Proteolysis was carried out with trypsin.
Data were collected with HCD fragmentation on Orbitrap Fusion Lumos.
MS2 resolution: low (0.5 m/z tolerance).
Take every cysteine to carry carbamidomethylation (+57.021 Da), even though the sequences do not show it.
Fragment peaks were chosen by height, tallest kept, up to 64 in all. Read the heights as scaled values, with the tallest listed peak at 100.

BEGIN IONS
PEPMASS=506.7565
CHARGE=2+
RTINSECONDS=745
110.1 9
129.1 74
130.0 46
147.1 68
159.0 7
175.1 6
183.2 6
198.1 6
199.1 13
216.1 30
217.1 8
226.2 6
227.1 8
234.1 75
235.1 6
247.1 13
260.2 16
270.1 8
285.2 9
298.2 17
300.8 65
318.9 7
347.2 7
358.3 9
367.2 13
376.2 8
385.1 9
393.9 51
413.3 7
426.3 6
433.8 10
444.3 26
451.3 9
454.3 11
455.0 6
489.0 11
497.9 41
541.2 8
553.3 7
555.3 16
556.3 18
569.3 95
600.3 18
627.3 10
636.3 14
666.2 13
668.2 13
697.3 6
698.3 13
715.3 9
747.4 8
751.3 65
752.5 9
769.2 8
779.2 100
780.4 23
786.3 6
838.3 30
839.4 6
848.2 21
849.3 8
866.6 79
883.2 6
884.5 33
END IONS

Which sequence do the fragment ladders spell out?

In neutral form, the 2+ precursor at m/z 506.7565 has a mass of 1011.498 Da.

With water plus a proton (19.018) as the starting point, the y ladder from the C-terminus reads:
y1 147.1: +128.1 = K/Q
y2 234.1: +87.0 = S
y3 347.2: +113.1 = L/I
y4 444.3: +97.1 = P
y5 600.3: +156.0 = R
y6 715.3: +115.0 = D
y7 786.3: +71.0 = A
From the final y ion to the whole peptide (MH+): 226.2 = a gap, perhaps E + P, or L/I + L/I

b ions in order from the N-terminus, measured from a proton (1.007):
b2 227.1: +226.1 = a gap, perhaps E + P, or L/I + L/I
b3 298.2: +71.1 = A
b4 413.3: +115.1 = D
b5 569.3: +156.0 = R
b6 666.2: +96.9 = P
b7 779.2: +113.0 = L/I
b8 866.6: +87.4 = S
Gap from the last b ion to MH+ - H2O: 127.9 = K/Q

That gives {226.1}ADRPLS(K/Q); these steps do not settle the rest. Each L may be isoleucine.

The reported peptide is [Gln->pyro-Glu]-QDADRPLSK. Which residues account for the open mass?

The gap of 226.1 is [Gln->pyro-Glu]-QD, calculated 226.059.
The whole peptide comes to 1011.499 Da, against 1011.498 measured.

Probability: 0.99
Identified fragments:
779.2,b7
569.3,b5
866.6,b8
234.1,y2
129.1,y1-H2O
147.1,y1
300.8,y5++
393.9,y7++
497.9,parent-H2O++
216.1,y2-H2O
444.3,y4
780.4,b7 M+1
848.2,b8-H2O
600.3,y5
298.2,b3
199.1,a2
698.3,y6-NH3
666.2,b6
715.3,y6
285.2,b5++
451.3,y8++
358.3,y6++
849.3,b8-H2O M+1
227.1,b2
270.1,a3
347.2,y3
413.3,b4
697.3,y6-H2O
426.3,y4-H2O
786.3,y7